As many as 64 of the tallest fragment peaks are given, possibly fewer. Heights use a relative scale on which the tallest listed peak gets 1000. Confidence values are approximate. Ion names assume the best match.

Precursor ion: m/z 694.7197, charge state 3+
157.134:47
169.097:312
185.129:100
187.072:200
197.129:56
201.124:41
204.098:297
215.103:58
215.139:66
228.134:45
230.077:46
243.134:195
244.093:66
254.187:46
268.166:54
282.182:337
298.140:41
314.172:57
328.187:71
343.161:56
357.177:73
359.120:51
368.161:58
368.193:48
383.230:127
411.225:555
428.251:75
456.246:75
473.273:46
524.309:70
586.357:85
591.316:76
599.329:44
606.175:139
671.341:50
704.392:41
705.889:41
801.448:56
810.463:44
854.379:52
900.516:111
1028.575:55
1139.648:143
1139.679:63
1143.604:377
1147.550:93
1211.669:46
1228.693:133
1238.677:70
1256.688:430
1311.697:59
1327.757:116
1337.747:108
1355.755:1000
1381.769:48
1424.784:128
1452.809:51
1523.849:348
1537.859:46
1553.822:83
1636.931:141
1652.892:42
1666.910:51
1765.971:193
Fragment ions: 204.098: y2, 473.273: b4, 586.357: b5, 801.448: b7, 900.516: b8, 1028.575: b9, 1143.604: b10, 1256.688: b11, 1355.755: b12, 1452.809: b13, 1523.849: b14, 1636.931: b15, 1765.971: b16, 187.072: y2-NH3, 456.246: b4-NH3, 228.134: b4-H2O(2+), 1238.677: b11-H2O, 1337.747: b12-H2O, 810.463: b15-NH3(2+), 1228.693: a11, 1327.757: a12, 157.134: AL-CO internal, 169.097: PA internal, 185.129: AL internal, 197.129: VP internal, 201.124: IS internal, 215.139: LE-CO internal, 243.134: LE internal, 244.093: QD internal, 268.166: VPA internal, 282.182: PAL internal, 314.172: ALE internal, 328.187: DIV internal, 343.161: VQD internal, 357.177: QDI internal, 411.225: PALE internal, 428.251: ISQV internal, 524.309: PALEL internal
Putative peptide: SEKKISQVQDIVPALELAN, 99%
Mods: none; Chemical formula: C91H156N24O31; Precursor error: +0.2 ppm; Cleavages seen: 13 of 18; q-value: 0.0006; Observed mass: 2081.137 Da

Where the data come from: Taxonomy: Caenorhabditis elegans. Sample conditions: strain: syp-4::ha(ie29); gfp::cosa-1(meIs8); genotype: HA-tagged SYP-4, GFP-tagged COSA-1; material: meiotic nuclei from germline; time: young adult (48 hours after L1); medium: peptone-enriched nematode growth medium with E. coli OP50; treatment: bait: anti-HA antibody (SYP-4::HA); extract: anti-HA immunoprecipitation, in-gel digestion. The protein sample was treated with chymotrypsin for digestion.